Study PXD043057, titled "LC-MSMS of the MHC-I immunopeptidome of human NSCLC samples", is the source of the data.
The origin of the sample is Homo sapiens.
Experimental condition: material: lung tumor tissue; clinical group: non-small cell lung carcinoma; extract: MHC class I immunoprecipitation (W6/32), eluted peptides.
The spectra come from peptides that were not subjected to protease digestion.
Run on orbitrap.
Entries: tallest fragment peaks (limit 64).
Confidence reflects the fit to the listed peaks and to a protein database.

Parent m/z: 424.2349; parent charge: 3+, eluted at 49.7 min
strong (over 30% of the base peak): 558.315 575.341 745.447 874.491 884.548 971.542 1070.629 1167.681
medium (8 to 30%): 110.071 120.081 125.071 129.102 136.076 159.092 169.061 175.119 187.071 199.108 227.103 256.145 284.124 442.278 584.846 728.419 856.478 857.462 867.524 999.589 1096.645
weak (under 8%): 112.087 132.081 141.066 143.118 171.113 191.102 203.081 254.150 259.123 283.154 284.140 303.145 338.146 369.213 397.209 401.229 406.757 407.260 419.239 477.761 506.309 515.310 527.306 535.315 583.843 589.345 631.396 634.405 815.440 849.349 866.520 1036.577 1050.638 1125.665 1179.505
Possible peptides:
1. EGLPEGIPFRR (99%)
Formula: C57H91N17O16 | Calculated mass: 1269.6830 Da | Mass error: -0.1 ppm | Share of listed intensity explained: 42% | Protein match: General transcription factor II-I (GTF2I, P78347) | Protein's organism: Homo sapiens | Measured neutral mass: 1269.683 Da
Peak annotations:
175.119,y1
575.341,y4
745.447,y6
874.491,y7
971.542,y8
187.071,b2
397.209,b4
558.315,y4-NH3
728.419,y6-NH3
856.478,y7-H2O
857.462,y7-NH3
477.761,y8-NH3(2+)
169.061,b2-H2O
369.213,a4
284.124,int. PEG
401.229,int. PFR
112.087,R-NH3 immonium
120.081,F immonium